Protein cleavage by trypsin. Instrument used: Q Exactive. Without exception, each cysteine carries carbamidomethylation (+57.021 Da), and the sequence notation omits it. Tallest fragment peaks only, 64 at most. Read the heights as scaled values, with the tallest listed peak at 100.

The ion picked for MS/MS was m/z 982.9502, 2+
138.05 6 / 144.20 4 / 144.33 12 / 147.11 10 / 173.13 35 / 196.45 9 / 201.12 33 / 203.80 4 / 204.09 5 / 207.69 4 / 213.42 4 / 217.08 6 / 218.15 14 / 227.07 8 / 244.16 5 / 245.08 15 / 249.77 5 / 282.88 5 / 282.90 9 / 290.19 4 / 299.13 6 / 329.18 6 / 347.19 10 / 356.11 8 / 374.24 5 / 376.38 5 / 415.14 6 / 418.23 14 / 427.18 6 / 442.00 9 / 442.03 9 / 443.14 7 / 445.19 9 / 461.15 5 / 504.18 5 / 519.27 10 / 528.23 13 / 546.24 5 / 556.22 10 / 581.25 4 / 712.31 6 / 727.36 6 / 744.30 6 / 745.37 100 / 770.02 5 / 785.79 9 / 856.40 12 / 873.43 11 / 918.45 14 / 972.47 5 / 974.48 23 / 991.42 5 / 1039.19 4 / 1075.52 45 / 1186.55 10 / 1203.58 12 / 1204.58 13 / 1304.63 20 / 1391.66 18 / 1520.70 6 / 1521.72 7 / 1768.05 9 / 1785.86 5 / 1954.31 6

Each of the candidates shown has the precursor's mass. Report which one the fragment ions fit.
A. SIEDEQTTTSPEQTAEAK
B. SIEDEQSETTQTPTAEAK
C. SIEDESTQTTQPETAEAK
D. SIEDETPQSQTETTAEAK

Candidate C, SIEDESTQTTQPETAEAK.

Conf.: firm, 99%
Peak labels:
* 147.11 = y1
* 173.13 = a2
* 201.12 = b2
* 217.08 = internal-ES
* 218.15 = y2
* 227.07 = internal-ED-H2O
* 245.08 = internal-ED
* 329.18 = y3-H2O
* 347.19 = y3
* 418.23 = y4
* 427.18 = b4-H2O
* 445.19 = b4
* 461.15 = internal-EDES
* 519.27 = y5
* 528.23 = internal-PETAE
* 556.22 = b5-H2O
* 727.36 = y7-H2O
* 744.30 = b7-H2O
* 745.37 = y7
* 856.40 = y8-NH3
* 873.43 = y8
* 974.48 = y9
* 991.42 = b9
* 1075.52 = y10
* 1186.55 = y11-NH3
* 1203.58 = y11
* 1204.58 = y11 M+1
* 1304.63 = y12
* 1391.66 = y13
* 1520.70 = y14
* 1521.72 = y14 M+1